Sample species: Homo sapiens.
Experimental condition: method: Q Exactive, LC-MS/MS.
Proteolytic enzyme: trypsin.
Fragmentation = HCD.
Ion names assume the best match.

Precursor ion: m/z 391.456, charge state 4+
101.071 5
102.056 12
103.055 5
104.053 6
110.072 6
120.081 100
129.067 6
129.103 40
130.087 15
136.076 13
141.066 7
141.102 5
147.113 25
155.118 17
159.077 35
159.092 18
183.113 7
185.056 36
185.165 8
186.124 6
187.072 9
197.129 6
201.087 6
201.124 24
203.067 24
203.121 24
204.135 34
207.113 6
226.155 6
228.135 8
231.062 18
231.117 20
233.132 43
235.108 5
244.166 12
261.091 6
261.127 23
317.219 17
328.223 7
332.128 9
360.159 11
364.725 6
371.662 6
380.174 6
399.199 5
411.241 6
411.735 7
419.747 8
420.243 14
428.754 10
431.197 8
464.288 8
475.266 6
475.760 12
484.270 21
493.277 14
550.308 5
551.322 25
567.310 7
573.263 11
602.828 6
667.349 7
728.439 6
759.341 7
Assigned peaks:
y1: 147.113
y2: 244.166
y6: 728.439
y6(2+): 364.725
y7(2+): 428.754
y8(2+): 493.277
b2: 231.117
b3: 360.159
b4: 431.197
y1-H2O: 129.103
y1-NH3: 130.087
y2-H2O: 226.155
y7-H2O(2+): 419.747
y7-NH3(2+): 420.243
y8-H2O(2+): 484.270
a2: 203.121
MEA internal: 332.128
Q immonium: 101.071
E immonium: 102.056
M immonium: 104.053
F immonium: 120.081
Suggested sequence: VMEAFEQAERKPK
Assignment confidence: 99%
Runners-up: none found
Elemental formula: C68H111N19O21S; Theoretical neutral mass: 1561.7923 Da; Matched intensity: 41%; Measured neutral mass: 1561.795 Da